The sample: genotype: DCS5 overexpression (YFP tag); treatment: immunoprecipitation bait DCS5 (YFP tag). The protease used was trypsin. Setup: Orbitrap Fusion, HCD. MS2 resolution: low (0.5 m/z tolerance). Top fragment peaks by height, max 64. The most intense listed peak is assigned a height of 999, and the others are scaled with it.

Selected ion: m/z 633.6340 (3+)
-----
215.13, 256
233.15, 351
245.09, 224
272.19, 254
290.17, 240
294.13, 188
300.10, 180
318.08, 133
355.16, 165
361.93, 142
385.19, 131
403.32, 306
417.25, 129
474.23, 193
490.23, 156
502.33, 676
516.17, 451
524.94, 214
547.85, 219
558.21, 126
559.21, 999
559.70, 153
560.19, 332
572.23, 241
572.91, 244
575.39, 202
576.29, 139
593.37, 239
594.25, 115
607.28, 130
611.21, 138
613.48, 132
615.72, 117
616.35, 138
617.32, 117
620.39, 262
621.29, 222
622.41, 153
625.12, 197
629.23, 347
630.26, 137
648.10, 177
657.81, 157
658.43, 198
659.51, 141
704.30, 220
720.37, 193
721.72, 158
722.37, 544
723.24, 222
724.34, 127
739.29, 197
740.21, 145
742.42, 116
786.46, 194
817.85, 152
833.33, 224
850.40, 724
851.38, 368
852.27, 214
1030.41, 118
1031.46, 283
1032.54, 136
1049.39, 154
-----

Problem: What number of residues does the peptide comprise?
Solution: 18 residues.

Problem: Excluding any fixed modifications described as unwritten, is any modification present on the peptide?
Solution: Yes, the peptide carries oxidation on M1.

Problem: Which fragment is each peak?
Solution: y2 = 233.15, y3 = 290.17, y8 = 851.38, b2 = 245.09, b5 = 502.33, b6 = 559.21, b7 = 722.37, b8 = 850.40, b10(2+) = 524.94, y2-18 = 215.13, y3-18 = 272.19, y7-18 = 720.37, b4-18 = 385.19, b7-18 = 704.30, b9(2+) or a5 = 474.23, b8-17 or y8-18 = 833.33, y10-18 or b10-17 = 1031.46, b7 iso1 = 723.24, y8 iso1 = 852.27

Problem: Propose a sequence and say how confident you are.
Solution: M(ox)PSAVGYQPTLSTEMGTL - 0.99

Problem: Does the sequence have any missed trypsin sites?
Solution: Zero.

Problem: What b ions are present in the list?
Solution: b2, b5, b6, b7, b8 and b10.

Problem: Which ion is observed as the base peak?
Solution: For m/z 559.21, the assignment is b6: the first 6 residues (MPSAVG), charge 1+.